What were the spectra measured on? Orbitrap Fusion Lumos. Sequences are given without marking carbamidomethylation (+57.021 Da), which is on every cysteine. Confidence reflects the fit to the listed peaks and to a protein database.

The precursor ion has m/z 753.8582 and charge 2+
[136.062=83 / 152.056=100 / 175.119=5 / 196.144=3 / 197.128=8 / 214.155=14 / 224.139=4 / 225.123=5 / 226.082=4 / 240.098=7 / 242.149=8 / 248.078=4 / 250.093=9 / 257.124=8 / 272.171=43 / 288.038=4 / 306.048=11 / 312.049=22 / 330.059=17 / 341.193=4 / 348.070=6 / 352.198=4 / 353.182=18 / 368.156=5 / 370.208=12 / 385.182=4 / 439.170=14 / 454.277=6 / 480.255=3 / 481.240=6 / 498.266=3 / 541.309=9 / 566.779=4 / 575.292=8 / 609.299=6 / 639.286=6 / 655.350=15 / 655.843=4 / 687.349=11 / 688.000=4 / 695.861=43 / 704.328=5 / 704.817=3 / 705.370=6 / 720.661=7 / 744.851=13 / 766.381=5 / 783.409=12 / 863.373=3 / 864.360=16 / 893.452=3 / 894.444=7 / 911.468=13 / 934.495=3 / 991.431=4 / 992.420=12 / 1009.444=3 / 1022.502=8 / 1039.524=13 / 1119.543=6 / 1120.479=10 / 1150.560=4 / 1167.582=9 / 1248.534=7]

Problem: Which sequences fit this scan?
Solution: QLQQQQNSLS(ph)PR (0.99)

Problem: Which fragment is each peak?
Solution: 175.119 y1, 214.155 a2, 224.139 b2-18, 225.123 b2-17, 242.149 b2, 257.124 internal-QQ, 272.171 y2, 341.193 y3-98, 352.198 b3-18, 353.182 b3-17, 370.208 b3, 385.182 internal-QQQ, 439.170 y3, 454.277 y4-98, 480.255 b4-18, 481.240 b4-17, 498.266 b4, 541.309 y5-98, 609.299 b5-17, 639.286 y5, 655.350 y6-98, 744.851 prec-18(2+), 783.409 y7-98, 863.373 y7-18, 864.360 y7-17, 911.468 y8-98, 991.431 y8-18, 992.420 y8-17, 1009.444 y8, 1039.524 y9-98, 1120.479 y9-17, 1167.582 y10-98, 1248.534 y10-17